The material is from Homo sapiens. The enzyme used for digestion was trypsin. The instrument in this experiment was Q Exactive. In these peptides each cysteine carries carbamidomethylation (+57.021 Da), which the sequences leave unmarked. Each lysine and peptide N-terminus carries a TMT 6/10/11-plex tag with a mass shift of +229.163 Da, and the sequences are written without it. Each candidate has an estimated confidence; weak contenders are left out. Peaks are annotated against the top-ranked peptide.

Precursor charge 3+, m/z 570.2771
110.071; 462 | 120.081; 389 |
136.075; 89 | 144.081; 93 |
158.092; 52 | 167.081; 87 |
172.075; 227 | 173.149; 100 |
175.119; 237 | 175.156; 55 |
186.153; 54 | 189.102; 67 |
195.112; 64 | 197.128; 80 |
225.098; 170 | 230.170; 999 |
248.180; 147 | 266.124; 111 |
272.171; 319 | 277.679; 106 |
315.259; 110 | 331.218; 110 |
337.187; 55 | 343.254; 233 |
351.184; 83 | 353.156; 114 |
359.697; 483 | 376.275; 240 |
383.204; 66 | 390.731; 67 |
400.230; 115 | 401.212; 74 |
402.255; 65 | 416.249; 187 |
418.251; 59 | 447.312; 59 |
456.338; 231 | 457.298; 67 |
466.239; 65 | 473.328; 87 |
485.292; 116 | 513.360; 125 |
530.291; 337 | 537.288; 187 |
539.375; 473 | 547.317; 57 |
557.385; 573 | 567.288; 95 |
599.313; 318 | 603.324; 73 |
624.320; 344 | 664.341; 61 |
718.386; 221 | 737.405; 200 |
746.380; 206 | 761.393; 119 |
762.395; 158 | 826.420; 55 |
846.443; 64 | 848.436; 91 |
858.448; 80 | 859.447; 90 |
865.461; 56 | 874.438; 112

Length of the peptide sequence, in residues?
11 residues long.

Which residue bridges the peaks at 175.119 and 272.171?
The gap amounts to 97.052; the matching residue is proline (P) at residue mass 97.053.

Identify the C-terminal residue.
Residue: arginine (R).

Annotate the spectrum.
y1 +R at 175.12, y2 +P at 272.17, y3 +Q at 400.23, y4 +H at 537.29, y5 +S at 624.32, y6 +L at 737.41, y7 +Q at 865.46, b1 +W at 416.25, b2 +N at 530.29, y1-NH3 at 158.09, y3-NH3 at 383.20, y7-NH3 at 848.44, b3-H3PO4 at 599.31, b4-H3PO4 at 746.38, b5-H3PO4 at 874.44, internal-SHQ at 353.16, internal-QLSH at 466.24, imm. H at 110.07, imm. F at 120.08, tag ion at 230.17

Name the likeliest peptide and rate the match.
WNS[+79.9663]FQLSHQPR [99%]

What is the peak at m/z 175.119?
The peak at m/z 175.119 is y1: the last residue (R), charge 1+.

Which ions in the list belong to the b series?
b1 and b2.